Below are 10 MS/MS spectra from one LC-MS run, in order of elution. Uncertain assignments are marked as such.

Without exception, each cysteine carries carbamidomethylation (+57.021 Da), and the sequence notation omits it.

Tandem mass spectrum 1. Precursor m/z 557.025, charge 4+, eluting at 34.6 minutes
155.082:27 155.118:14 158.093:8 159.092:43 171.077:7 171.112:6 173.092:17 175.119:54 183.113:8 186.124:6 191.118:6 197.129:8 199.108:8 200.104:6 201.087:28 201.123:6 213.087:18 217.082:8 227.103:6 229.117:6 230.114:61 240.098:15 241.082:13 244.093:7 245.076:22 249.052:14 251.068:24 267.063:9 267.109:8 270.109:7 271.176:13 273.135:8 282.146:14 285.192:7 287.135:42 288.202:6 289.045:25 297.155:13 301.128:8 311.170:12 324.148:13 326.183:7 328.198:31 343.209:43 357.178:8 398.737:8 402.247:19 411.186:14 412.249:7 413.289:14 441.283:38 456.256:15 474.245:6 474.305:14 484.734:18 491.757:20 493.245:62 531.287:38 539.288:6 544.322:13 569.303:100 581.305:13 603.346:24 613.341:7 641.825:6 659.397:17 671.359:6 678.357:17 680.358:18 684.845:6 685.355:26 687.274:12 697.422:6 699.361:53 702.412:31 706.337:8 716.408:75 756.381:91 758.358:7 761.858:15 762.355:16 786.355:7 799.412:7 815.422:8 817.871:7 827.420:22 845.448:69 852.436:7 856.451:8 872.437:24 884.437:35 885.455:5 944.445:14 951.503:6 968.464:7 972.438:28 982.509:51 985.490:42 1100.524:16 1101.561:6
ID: KAAGIDEQENWHEGKENIR at M+1
Estimated confidence: 90%
Monoisotopic mass: 2223.0669 Da
Protein match: Cytosol aminopeptidase (LAP3, P28838)
Protein positions: 104-122
Order not shown by the fragments: K1-A3, D6-E7, N10-W11, G14-K15
Fragment ions: y1-NH3 = 158.093 | imm. W = 159.092 | y1 = 175.119 | b2-NH3 = 183.113 | internal AAG = 200.104 | b3 = 271.176 | y2 = 288.202 | b4-NH3 = 311.170 | b4 = 328.198 | internal ENI = 357.178 | y3 = 402.247 | a5 = 413.289 | b5 = 441.283 | y8++ = 491.757 | y4 = 531.287 | b6-NH3 = 539.288 | y10++ = 641.825 | b7 = 685.355 | y11++ = 706.337 | y6 = 716.408 | y12-NH3++ = 761.858 | y12-NH3++ 13C = 762.355 | y7 = 845.448 | y8 = 982.509

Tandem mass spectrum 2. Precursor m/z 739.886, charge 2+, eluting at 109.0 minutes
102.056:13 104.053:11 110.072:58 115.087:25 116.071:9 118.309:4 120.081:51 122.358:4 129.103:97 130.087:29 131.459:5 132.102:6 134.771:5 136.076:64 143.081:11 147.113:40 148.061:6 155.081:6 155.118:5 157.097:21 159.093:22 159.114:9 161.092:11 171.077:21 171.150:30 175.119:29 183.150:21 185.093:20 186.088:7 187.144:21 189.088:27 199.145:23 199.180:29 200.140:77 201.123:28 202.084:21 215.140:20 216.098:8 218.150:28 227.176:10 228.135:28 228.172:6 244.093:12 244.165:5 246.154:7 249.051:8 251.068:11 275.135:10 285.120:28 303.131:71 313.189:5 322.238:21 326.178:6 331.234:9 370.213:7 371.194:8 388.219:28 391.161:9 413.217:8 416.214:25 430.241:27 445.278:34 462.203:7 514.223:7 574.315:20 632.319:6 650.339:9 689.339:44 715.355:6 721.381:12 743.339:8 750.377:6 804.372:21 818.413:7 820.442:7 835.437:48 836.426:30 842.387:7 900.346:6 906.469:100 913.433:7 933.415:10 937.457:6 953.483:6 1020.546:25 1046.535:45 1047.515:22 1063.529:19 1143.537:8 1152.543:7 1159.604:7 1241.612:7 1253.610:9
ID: TSNIR[Deamidated]ANFENLAK
Estimated confidence: 99%
Monoisotopic mass: 1477.7525 Da
Protein match: Src substrate cortactin (CTTN, Q14247)
Protein positions: 347-359
Order not shown by the fragments: T1-S2
Fragment ions: imm. E = 102.056 | imm. F = 120.081 | y1-H2O = 129.103 | y1-NH3 = 130.087 | y1 = 147.113 | a2 = 161.092 | b2-H2O = 171.077 | b2 = 189.088 | y2-H2O = 200.140 | y2-NH3 = 201.123 | y2 = 218.150 | a3 = 275.135 | b3-H2O = 285.120 | b3 = 303.131 | y3 = 331.234 | a4 = 388.219 | internal NFE = 391.161 | b4 = 416.214 | y4 = 445.278 | y5 = 574.315 | y6 = 721.381 | y7-NH3 = 818.413 | y7 = 835.437 | y8 = 906.469 | y9-NH3 = 1046.535 | y10-NH3 = 1159.604

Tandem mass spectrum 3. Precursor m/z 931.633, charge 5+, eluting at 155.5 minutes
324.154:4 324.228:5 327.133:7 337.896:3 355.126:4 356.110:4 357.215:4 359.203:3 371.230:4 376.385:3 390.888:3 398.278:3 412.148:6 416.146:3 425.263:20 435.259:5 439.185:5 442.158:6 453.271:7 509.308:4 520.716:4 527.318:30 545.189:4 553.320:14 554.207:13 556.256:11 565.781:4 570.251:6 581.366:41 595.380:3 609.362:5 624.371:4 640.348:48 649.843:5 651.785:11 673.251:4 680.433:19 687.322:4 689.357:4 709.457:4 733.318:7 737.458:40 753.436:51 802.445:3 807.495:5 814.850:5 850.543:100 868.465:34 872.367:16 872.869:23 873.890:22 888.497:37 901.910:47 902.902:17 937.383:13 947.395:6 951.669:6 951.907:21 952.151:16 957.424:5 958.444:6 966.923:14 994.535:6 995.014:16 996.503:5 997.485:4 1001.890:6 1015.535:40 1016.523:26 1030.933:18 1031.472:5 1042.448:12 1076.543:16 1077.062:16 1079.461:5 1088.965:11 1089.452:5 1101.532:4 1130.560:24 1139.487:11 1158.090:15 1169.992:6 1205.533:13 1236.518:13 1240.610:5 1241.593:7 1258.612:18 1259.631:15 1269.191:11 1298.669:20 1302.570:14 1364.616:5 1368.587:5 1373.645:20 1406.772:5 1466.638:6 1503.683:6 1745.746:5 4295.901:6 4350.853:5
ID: AVVKEPLLPPEDDTRDNVYYYDEEGGGEEDQDFDLSQLHR at M+1
Estimated confidence: 90%
Monoisotopic mass: 4652.1103 Da
Protein match: Cadherin-1 (CDH1, P12830)
Protein positions: 735-774
Order not shown by the fragments: A1-K4, P9-V18, Y21-D22, G26-E29, L38-R40
Fragment ions: internal PPE = 324.154 | internal PLL = 324.228 | internal YY = 327.133 | internal VKE = 357.215 | b4 = 398.278 | y3 = 425.263 | internal PPED = 439.185 | internal YYD = 442.158 | internal EPLL = 453.271 | b5-H2O = 509.308 | b5 = 527.318 | y4 = 553.320 | internal PPEDD = 554.207 | y9++ = 565.781 | b6 = 624.371 | y5 = 640.348 | y11++ = 687.322 | a7 = 709.457 | b7 = 737.458 | y6 = 753.436 | b8 = 850.543 | y7 = 868.465 | y16++ = 901.910 | y17-H2O++ = 957.424 | b18++ = 995.014 | y8 = 1015.535 | y18++ = 1030.933 | b19++ = 1076.543 | y19-H2O++ = 1079.461 | y9 = 1130.560 | b20++ = 1158.090 | y20++ = 1169.992 | y10-H2O = 1240.610 | y10-NH3 = 1241.593 | y10 = 1258.612 | y11 = 1373.645 | y15 = 1745.746

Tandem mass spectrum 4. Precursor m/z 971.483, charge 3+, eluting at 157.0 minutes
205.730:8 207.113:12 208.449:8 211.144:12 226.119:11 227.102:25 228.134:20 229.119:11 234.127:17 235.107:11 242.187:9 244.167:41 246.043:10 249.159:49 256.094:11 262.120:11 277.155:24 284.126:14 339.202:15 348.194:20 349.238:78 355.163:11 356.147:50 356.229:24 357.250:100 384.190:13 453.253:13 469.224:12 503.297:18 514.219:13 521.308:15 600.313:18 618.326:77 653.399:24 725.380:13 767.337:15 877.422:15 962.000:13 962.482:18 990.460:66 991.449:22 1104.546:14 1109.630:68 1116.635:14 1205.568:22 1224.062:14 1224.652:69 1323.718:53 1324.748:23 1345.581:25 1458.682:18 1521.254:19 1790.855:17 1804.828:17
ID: KLNFN[Deamidated]GEGEPEELMVDNWRPAQPLK
Estimated confidence: 99%
Monoisotopic mass: 2911.4174 Da
Protein match: Carbonic anhydrase 2 (CA2, P00918)
Protein positions: 227-251
Order not shown by the fragments: K1-L2, G6-E9, P10-E12, N17-R19, P20-Q22, P23-K25
Fragment ions: internal PL = 211.144 | internal QP = 226.119 | internal EP = 227.102 | internal LN = 228.134 | b2 = 242.187 | internal NF = 262.120 | internal GEP = 284.126 | b3-NH3 = 339.202 | internal EPE = 356.147 | b3 = 356.229 | y3 = 357.250 | b4 = 503.297 | b5-H2O = 600.313 | b5 = 618.326 | y6 = 653.399 | y16++ = 962.000 | b9 = 990.460 | y9 = 1109.630 | y21++ = 1205.568 | y10 = 1224.652 | y11 = 1323.718 | b12 = 1345.581 | b13 = 1458.682

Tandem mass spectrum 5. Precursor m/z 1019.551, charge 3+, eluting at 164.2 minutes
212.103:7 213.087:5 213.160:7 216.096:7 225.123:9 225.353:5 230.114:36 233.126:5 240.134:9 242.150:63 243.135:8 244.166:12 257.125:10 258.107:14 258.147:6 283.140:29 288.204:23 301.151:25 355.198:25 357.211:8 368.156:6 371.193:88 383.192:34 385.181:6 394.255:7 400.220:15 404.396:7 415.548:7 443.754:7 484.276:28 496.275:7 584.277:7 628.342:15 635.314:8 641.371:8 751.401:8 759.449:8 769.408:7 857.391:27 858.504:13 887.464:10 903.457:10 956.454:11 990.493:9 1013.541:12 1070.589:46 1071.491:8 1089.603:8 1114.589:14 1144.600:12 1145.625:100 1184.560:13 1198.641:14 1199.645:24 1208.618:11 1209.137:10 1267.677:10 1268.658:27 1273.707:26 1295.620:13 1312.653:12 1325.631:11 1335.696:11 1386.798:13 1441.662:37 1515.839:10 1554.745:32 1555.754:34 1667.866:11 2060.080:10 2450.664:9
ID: QTAVLQQQVTVNTEELKGTEVQLTELR at M+1
Estimated confidence: 80%
Competing matches: QTAVLQQQ[Deamidated]VTVNTEELKGTEVQLTELR (prob. 5%); none of these (prob. 15%)
Either deamidation, or the instrument picked a heavier isotope.
Protein match: Keratin, type I cytoskeletal 20 (KRT20, P35900)
Protein positions: 264-290
Fragment ions, taking the likeliest candidate: b2-H2O = 212.103 | b2-NH3 = 213.087 | internal VL = 213.160 | internal NT = 216.096 | internal EL-H2O = 225.123 | b2 = 230.114 | internal LQ = 242.150 | internal EL = 243.135 | internal QQ = 257.125 | b3-H2O = 283.140 | y2 = 288.204 | b3 = 301.151 | b4-NH3 = 383.192 | internal QQQ = 385.181 | b4 = 400.220 | b5-NH3 = 496.275 | b6 = 641.371 | b7-H2O = 751.401 | y6 = 759.449 | b7 = 769.408 | y7 = 858.504 | p-NH3+++ = 1013.541 | y9-H2O = 1070.589 | y10 = 1145.625 | y21-NH3++ = 1199.645 | y11 = 1273.707 | y12 = 1386.798 | y13 = 1515.839 | y18 = 2060.080

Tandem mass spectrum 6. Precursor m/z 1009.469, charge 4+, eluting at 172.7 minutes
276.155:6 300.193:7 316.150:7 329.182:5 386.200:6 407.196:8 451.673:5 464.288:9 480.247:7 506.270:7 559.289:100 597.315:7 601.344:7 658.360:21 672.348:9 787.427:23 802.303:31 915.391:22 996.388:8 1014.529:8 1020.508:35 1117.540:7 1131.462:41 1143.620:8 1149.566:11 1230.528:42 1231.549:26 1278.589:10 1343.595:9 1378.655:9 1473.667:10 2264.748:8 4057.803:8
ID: HSGFEDELSEVLENQSSQAELKEAVEEPSSKDVMEK
Estimated confidence: 90%
Monoisotopic mass: 4033.8586 Da
Protein match: Chromogranin-A (CHGA, P10645)
Protein positions: 97-132
Order not shown by the fragments: H1-E7, S9-E10, E13-S16, S17-V25, P28-D32, E35-K36
Fragment ions: y2 = 276.155 | internal SEV = 316.150 | internal KEA = 329.182 | y3 = 407.196 | y4 = 506.270 | b7 = 802.303 | b8 = 915.391 | y9 = 1020.508 | y20++ = 1117.540 | b10 = 1131.462 | y10 = 1149.566 | b11 = 1230.528 | y11 = 1278.589 | b12 = 1343.595

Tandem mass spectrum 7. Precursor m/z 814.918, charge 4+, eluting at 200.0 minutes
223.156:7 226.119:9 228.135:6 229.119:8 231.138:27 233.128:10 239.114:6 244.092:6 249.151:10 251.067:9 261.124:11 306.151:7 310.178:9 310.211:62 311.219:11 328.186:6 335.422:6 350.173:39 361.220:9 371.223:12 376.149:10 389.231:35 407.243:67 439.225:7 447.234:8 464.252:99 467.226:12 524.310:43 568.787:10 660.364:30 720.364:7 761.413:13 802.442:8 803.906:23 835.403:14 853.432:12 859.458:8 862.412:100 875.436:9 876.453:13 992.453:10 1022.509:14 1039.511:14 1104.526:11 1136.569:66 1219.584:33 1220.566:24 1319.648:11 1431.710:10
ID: VEHTPDGVKWLDTQVVLAMPYDTPVPGYK at M+1
Estimated confidence: 90%
Monoisotopic mass: 3254.6322 Da
Protein match: Glycogen phosphorylase, brain form (PYGB, P11216)
Protein positions: 207-235
Order not shown by the fragments: V1-E2, H3-T4, P5-V8, K9-Q14, V16-M19, P24-V25, P26-G27, Y28-K29
Fragment ions: b2 = 229.119 | y2 = 310.178 | y3-NH3 = 350.173 | internal PYD = 376.149 | y4 = 464.252 | b4 = 467.226 | y10++ = 568.787 | y6 = 660.364 | y7 = 761.413 | b14++ = 803.906 | b8 = 835.403 | b15++ = 853.432 | y8 = 876.453 | y9 = 1039.511 | y10 = 1136.569

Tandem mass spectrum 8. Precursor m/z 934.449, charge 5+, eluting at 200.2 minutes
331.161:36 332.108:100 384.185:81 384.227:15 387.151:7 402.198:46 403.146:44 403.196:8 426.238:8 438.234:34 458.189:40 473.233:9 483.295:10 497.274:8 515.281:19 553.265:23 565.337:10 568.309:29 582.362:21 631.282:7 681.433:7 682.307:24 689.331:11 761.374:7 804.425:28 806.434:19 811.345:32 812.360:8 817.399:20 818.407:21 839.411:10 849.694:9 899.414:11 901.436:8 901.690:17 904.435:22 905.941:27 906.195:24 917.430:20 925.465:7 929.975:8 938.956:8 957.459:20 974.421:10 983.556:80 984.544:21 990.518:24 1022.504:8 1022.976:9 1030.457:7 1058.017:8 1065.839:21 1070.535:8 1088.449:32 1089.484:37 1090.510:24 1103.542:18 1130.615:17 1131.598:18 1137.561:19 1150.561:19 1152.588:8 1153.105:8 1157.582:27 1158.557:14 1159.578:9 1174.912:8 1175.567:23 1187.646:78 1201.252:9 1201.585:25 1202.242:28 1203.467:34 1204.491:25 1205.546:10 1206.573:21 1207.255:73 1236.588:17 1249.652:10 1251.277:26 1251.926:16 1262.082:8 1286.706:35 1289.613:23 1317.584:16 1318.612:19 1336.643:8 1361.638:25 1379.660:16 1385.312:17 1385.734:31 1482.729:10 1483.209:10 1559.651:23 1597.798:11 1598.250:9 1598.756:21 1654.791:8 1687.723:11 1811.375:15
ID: TQTAIASEDMPNTLTEAEKLLTQHENIKNEIDNYEEDYQK at M+1
Estimated confidence: 85%
Competing matches: none of these (prob. 15%)
Monoisotopic mass: 4666.1868 Da
Protein match: Spectrin beta chain, non-erythrocytic 1 (SPTBN1, Q01082)
Protein positions: 1081-1120
Order not shown by the fragments: T1-T3, A6-D9, N12-E16, A17-K19, T22-I27, N29-I31, Y38-K40
Fragment ions: b3 = 331.161 | internal SED = 332.108 | b4-H2O = 384.185 | b4 = 402.198 | internal ASED = 403.146 | y3 = 438.234 | b5-H2O = 497.274 | b5 = 515.281 | y4 = 553.265 | b6-H2O = 568.309 | y5 = 682.307 | y6 = 811.345 | b9-H2O = 899.414 | b9 = 917.430 | y7 = 974.421 | b10-H2O = 1030.457 | y8 = 1088.449 | y29+++ = 1174.912 | y9 = 1203.467 | y19++ = 1205.546 | y30+++ = 1207.255 | y20++ = 1262.082 | y21++ = 1318.612 | y24++ = 1482.729 | y12 = 1559.651 | y13 = 1687.723

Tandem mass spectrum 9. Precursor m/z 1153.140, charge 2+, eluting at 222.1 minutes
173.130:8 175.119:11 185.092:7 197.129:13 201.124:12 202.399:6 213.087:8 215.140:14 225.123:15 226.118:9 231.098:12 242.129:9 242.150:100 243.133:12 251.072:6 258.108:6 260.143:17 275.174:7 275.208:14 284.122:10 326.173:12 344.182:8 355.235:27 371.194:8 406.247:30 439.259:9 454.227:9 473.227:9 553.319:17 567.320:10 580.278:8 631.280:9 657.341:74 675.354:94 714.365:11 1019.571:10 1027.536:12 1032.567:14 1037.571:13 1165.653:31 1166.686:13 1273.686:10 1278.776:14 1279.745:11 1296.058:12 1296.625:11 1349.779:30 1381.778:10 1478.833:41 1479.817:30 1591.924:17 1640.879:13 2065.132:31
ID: LQLETEIEALKEELLFMKK
Estimated confidence: 99%
Monoisotopic mass: 2304.2651 Da
Protein match: Keratin, type I cytoskeletal 18 (KRT18, P05783)
Protein positions: 197-215
Order not shown by the fragments: L1-Q2, E4-E6, E12-L15
Fragment ions: internal ET-H2O = 213.087 | internal LE-CO = 215.140 | b2-NH3 = 225.123 | internal ET = 231.098 | b2 = 242.150 | internal LE = 243.133 | internal MK = 260.143 | y2 = 275.208 | internal LET-H2O = 326.173 | internal LET = 344.182 | b3 = 355.235 | internal QLE = 371.194 | y3 = 406.247 | internal LETE = 473.227 | y4 = 553.319 | b5-H2O = 567.320 | b6 = 714.365 | y8-H2O = 1019.571 | b9 = 1027.536 | y17++ = 1032.567 | y8 = 1037.571 | y9 = 1165.653 | y11 = 1349.779 | y12 = 1478.833 | y13 = 1591.924

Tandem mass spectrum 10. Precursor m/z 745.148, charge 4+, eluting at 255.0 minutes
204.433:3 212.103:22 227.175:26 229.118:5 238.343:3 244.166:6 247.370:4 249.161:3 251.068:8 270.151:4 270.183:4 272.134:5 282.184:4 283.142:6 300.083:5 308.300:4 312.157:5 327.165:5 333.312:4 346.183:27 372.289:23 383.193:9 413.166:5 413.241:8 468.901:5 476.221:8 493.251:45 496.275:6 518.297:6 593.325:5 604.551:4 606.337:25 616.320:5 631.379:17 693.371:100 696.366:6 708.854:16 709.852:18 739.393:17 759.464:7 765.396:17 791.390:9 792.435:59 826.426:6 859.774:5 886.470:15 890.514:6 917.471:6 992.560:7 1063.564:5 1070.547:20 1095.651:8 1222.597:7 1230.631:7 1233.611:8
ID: LLADPTGAFGKETDLLLDDSLVSIFGNR
Estimated confidence: 90%
Monoisotopic mass: 2976.5444 Da
Protein match: Peroxiredoxin-5, mitochondrial (PRDX5, P30044)
Protein positions: 149-176
Order not shown by the fragments: A3-D4, P5-A8, G10-D14, S20-L21, G26-R28
Fragment ions: b2 = 227.175 | internal DL = 229.118 | y2-NH3 = 272.134 | internal PTGA = 327.165 | y3 = 346.183 | b4 = 413.241 | y4-NH3 = 476.221 | y4 = 493.251 | b6-H2O = 593.325 | y5 = 606.337 | y6 = 693.371 | b14++ = 708.854 | b8 = 739.393 | b15++ = 765.396 | y7 = 792.435 | b9 = 886.470 | y9 = 992.560 | y11 = 1222.597

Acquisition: This one is from Homo sapiens. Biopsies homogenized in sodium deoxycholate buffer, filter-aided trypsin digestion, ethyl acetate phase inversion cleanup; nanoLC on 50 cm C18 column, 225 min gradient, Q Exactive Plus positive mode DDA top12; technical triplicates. The sample: material: colon mucosa biopsy; clinical group: rheumatoid arthritis, gastrointestinal healthy; method: label-free LC-MS/MS, Q Exactive Plus, positive DDA. The sample was digested using trypsin. Fragmentation was done with HCD.